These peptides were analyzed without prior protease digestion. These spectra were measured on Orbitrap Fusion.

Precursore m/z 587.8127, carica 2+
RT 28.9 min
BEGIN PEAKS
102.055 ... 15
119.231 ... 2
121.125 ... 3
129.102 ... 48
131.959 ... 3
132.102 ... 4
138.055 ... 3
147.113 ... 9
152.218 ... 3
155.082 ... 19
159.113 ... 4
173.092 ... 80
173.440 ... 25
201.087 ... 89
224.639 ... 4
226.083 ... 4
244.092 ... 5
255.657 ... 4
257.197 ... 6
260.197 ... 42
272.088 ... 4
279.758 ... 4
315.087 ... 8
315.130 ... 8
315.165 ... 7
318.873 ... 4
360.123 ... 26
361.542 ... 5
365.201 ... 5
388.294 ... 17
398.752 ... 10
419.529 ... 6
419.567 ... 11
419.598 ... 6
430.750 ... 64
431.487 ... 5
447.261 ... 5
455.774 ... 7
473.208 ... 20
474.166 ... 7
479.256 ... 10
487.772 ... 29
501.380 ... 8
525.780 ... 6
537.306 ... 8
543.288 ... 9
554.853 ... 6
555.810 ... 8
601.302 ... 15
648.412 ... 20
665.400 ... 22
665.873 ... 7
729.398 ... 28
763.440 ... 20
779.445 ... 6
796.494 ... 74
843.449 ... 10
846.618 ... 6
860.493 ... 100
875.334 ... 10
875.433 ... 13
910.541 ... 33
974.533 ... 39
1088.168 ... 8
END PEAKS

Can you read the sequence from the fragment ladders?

For the precursor at m/z 587.8127 in charge state 2+, the neutral mass is 1173.611 Da.

The y-ion series, read from the C-terminus, with a start of 19.018 (water plus a proton):
y1 132.102: +113.084 = L/I
y2 260.197: +128.095 = K
y3 388.294: +128.097 = K
y4 501.380: +113.086 = L/I
y5 648.412: +147.032 = M(+15.99)
y6 763.440: +115.028 = D
y7 860.493: +97.053 = P
y8 974.533: +114.040 = N
From the end of the y ladder to the whole peptide (MH+): 200.09 = a gap that fits A + E (order open)

b series read N-terminus first; origin at a proton (1.007):
b2 201.087: +200.080 = a gap that fits A + E, or C + P (order open)
b3 315.130: +114.043 = N

Putting the steps together: (200.080 Da)NPDM(ox)LKKL. This is not a full sequence. L is written for L/I.

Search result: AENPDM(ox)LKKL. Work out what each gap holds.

AE accounts for the 200.080 gap (calc. 200.080).
The whole peptide comes to 1173.606 Da, against 1173.611 measured.

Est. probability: 0.99
Peaks accounted for: 860.493 y7, 201.087 b2, 173.092 a2, 796.494 y7-CH4SO, 430.750 y7++, 260.197 y2, 974.533 y8, 910.541 y8-CH4SO, 487.772 y8++, 729.398 int(PDM(ox)LKK), 360.123 int(PDM(ox)), 763.440 y6, 473.208 int(PDM(ox)L), 648.412 y5, 388.294 y3, 601.302 int(PDM(ox)LK), 102.055 imm. E, 479.256 y8-NH3++, 398.752 y7-CH4SO++, 543.288 y9-H2O++, 555.810 precursor-CH4SO++, 501.380 y4, 315.130 b3, 474.166 int(NPDM(ox)), 455.774 y8-CH4SO++, 257.197 int(KK), 244.092 int(EN), 226.083 int(EN-H2O), 132.102 y1